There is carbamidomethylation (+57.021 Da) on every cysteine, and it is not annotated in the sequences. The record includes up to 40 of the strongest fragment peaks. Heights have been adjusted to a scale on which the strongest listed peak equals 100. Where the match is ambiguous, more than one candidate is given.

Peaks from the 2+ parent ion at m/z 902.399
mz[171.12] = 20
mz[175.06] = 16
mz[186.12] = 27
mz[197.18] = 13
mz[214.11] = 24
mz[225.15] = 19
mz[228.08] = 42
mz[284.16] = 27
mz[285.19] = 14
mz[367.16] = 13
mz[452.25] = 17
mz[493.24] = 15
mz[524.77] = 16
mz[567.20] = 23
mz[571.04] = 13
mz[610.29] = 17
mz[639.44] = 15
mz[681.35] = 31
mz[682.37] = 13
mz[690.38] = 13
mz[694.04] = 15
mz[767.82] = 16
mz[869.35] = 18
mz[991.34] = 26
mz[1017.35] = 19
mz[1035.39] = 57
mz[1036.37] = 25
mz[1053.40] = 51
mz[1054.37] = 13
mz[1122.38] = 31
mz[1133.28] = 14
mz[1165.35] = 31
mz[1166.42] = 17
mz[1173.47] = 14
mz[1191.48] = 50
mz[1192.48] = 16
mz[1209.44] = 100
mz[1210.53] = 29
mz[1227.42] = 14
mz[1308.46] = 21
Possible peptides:
  GLLNVSSPS[+79.9663]TSGMGSSSR (50%)
  GLLNVSS[+79.9663]PSTSGMGSSSR (25%)
  GLLNVSSPSTS[+79.9663]GMGSSSR (15%)
  GLLNVSSPST[+79.9663]SGMGSSSR (5%)
The doubt is over which residue is modified.
Protein match: Protein REVEILLE 8 (RVE8, Q8RWU3)
Location: 176-193
Species: Arabidopsis thaliana
Precursor neutral mass: 1802.783 Da
Ion assignments under the best match: 1209.44 is y_13-H3PO4; 1035.39 is y_11-H3PO4; 1122.38 is y_12-H3PO4; 681.35 is y_7; 1210.53 is y_13-H3PO4 M+1; 284.16 is b_3; 567.20 is b_6-NH3 or y_11++; 1308.46 is y_14-H3PO4; 171.12 is b_2; 869.35 is y_9; 175.06 is y_1; 493.24 is y_5; 1133.28 is y_11; 682.37 is y_7 M+1

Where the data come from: Sample species: Arabidopsis thaliana. The sample: material: seedlings; medium: half-strength Murashige and Skoog agar with 1% sucrose; setting: 12 h light:12 h dark, 22 °C; treatment: RVE8-HFC bait; genotype: RVE8p::RVE8-HFC in rve8-1 mutant; time: ZT9. Instrument used: Orbitrap Fusion Lumos. MS2 resolution: low (0.5 m/z tolerance).